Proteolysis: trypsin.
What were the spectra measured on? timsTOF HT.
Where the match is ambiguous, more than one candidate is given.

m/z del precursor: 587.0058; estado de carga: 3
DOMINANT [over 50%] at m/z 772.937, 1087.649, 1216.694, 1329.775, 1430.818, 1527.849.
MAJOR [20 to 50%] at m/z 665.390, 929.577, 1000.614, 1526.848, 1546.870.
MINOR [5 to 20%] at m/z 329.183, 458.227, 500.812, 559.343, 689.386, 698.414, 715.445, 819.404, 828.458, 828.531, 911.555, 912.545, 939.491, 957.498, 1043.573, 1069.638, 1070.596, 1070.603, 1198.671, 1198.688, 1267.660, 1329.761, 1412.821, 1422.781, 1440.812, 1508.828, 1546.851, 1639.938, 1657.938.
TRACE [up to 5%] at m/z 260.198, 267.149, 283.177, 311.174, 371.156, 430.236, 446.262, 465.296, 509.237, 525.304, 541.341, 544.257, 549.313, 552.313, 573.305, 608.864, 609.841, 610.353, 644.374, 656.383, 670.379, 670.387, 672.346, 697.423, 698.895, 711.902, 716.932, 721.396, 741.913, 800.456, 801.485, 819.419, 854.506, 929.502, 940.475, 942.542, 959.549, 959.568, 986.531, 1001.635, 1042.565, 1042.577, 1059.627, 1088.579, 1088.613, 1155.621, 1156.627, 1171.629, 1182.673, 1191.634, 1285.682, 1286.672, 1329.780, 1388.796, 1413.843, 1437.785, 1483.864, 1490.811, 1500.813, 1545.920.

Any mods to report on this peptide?
No modification to report.

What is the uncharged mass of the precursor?
1757.996 Da [(m/z − 1.00728) × 3].

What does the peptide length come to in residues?
Peptide length = 16 residues.

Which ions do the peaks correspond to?
260.198 y2 +LK; 446.262 y4 +GE; 559.343 y5 +L; 715.445 y6 +R; 828.531 y7 +L; 929.577 y8 +T; 465.296 y8(2+); 1000.614 y9 +A; 500.812 y9(2+); 1087.649 y10 +S; 1216.694 y11 +E; 1329.775 y12 +L; 665.390 y12(2+); 1430.818 y13 +T; 772.937 y14(2+) +N; 1657.938 y15 +I; 329.183 b3 +TIN; 430.236 b4 +T; 541.341 y5-H2O; 698.414 y6-NH3; 911.555 y8-H2O; 912.545 y8-NH3; 1069.638 y10-H2O; 1198.671 y11-H2O; 656.383 y12-H2O(2+); 1412.821 y13-H2O; 1526.848 y14-H2O; 1527.849 y14-NH3; 1639.938 y15-H2O; 311.174 b3-H2O; 525.304 b5-H2O; 458.227 NTLE internal

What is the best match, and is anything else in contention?
TINTLESATLRLGELK
Confidence: firm
Other possibilities: none

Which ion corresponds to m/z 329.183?
The identity of the m/z 329.183 peak is b3: the first 3 residues (TIN), charge 1+.

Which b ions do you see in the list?
b3 and b4.